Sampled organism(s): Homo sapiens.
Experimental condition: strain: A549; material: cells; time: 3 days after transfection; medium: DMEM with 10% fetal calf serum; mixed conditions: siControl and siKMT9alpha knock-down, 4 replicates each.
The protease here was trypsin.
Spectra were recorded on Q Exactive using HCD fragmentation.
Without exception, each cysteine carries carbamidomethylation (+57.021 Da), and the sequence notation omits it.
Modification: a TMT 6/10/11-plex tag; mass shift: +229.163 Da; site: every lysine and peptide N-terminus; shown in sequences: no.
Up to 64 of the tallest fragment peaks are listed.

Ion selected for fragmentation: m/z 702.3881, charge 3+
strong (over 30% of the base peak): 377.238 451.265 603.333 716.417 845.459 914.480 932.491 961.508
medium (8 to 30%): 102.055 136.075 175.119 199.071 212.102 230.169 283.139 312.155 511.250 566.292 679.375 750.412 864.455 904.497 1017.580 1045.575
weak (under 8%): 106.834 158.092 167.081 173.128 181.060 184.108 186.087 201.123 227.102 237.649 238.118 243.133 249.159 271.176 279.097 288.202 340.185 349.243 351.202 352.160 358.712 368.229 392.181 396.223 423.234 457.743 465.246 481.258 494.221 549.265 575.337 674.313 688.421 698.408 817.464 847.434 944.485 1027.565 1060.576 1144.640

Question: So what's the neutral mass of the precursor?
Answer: Mass (neutral) 2104.142 Da, computed as (m/z − 1.00728) × 3.

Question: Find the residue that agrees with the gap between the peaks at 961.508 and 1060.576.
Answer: The gap equals 99.068 and corresponds to valine (V), which has a residue mass of 99.068.

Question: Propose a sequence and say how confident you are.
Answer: FPELESLVPNALDYIR
Match probability: 0.99

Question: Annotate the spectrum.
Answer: 961.508 -> y8; 603.333 -> b3; 932.491 -> b6; 914.480 -> b6-H2O; 716.417 -> b4; 451.265 -> y3; 377.238 -> b1; 845.459 -> b5; 175.119 -> y1; 283.139 -> int PNA; 212.102 -> int PN; 864.455 -> y7; 102.055 -> E immonium; 750.412 -> y6; 566.292 -> y4; 230.169 -> intact tag; 1045.575 -> b7; 511.250 -> int PNALD; 136.075 -> Y immonium; 679.375 -> y5; 1017.580 -> a7; 904.497 -> a6; 1060.576 -> y9; 349.243 -> a1; 944.485 -> y8-NH3; 1027.565 -> b7-H2O; 396.223 -> int PNAL; 817.464 -> a5; 847.434 -> y7-NH3; 688.421 -> a4; 288.202 -> y2; 575.337 -> a3; 227.102 -> int PE; 173.128 -> int SL-CO; 271.176 -> y2-NH3; 243.133 -> int EL; 158.092 -> y1-NH3; 481.258 -> y8 2+; 184.108 -> int PN-CO; 698.408 -> b4-H2O; 549.265 -> y4-NH3; 1144.640 -> b8; 674.313 -> int PNALDY; 392.181 -> int LDY; 279.097 -> int DY; 340.185 -> int PEL; 201.123 -> int SL; 186.087 -> int NA

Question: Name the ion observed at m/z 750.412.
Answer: m/z 750.412 is due to y6, that is, the last 6 residues (ALDYIR), charge 1+.